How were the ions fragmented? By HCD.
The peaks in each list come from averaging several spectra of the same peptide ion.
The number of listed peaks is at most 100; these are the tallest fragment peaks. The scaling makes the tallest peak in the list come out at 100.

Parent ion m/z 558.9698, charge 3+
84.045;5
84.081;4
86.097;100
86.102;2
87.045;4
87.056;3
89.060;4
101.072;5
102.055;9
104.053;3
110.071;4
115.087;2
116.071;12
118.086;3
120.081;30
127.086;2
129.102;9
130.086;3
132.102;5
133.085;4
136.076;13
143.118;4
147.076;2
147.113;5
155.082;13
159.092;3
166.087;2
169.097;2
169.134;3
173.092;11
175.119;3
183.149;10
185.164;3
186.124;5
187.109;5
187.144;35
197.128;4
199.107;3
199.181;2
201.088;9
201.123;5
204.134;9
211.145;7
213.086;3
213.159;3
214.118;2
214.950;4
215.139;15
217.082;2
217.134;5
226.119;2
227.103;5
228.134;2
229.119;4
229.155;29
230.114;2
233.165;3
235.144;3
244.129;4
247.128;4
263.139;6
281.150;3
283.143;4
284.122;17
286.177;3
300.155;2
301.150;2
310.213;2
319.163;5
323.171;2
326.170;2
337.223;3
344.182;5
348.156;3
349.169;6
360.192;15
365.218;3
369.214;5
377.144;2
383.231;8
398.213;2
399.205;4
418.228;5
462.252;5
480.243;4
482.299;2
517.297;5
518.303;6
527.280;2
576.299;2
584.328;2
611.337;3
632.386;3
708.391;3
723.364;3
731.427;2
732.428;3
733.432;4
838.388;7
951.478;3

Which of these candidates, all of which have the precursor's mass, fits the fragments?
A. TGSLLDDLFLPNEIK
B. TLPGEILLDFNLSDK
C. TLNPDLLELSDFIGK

It's B: TLPGEILLDFNLSDK.

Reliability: firm, 99%
Peak labels: 84.045 (immonium E-H2O), 84.081 (immonium K-NH3), 86.097 (immonium L/I), 87.056 (immonium N), 102.055 (immonium E), 120.081 (immonium F), 129.102 (y1-H2O+), 130.086 (y1-NH3+), 147.113 (y1+), 166.087 (y3-H2O++), 187.144 (a2+), 197.128 (b2-H2O+), 215.139 (b2+), 244.129 (y2-H2O+), 284.122 (internal PGE), 300.155 (internal GEI), 349.169 (y3+), 369.214 (b4+), 377.144 (internal DFN), 462.252 (y4+), 480.243 (b5-H2O+), 576.299 (y5+), 611.337 (b6+), 723.364 (y6+), 838.388 (y7+), 951.478 (y8+)